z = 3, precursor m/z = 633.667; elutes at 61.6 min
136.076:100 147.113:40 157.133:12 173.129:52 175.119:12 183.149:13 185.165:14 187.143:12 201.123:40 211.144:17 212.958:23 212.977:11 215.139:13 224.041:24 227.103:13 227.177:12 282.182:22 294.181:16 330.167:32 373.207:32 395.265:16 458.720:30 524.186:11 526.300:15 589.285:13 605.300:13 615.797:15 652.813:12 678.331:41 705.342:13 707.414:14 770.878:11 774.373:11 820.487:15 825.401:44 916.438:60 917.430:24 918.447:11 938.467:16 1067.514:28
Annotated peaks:
mz,ion
136.076,immonium Y
147.113,y1
183.149,a2
211.144,b2
282.182,PLA internal
294.181,y2
395.265,b4
458.720,y7^2+
652.813,y11^2+
820.487,b9
916.438,y7
Putative peptide: LPLAISPAGYPC(pam)DHVFK, 90%
Modifications: propionamide on C12
Calculated monoisotopic mass: 1897.9760 Da
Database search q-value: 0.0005
From protein: Tubulin tyrosine ligase like 12 (TTLL12, Q08E58)
Protein positions: 301-317
Species: Bos taurus
Observed mass: 1897.979 Da
Residues the ladder does not order: L1-P2, L3-A4, I5-S6, P7-G9, P11-V15

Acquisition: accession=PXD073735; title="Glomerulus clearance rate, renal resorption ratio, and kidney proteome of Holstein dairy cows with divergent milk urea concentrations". The sample was prepared from Bos taurus. Sample conditions: strain: German Holstein; material: kidney cortex and medulla; medium: total mixed ration, 15% crude protein. The digesting enzyme was trypsin. Instrument = Q Exactive HF.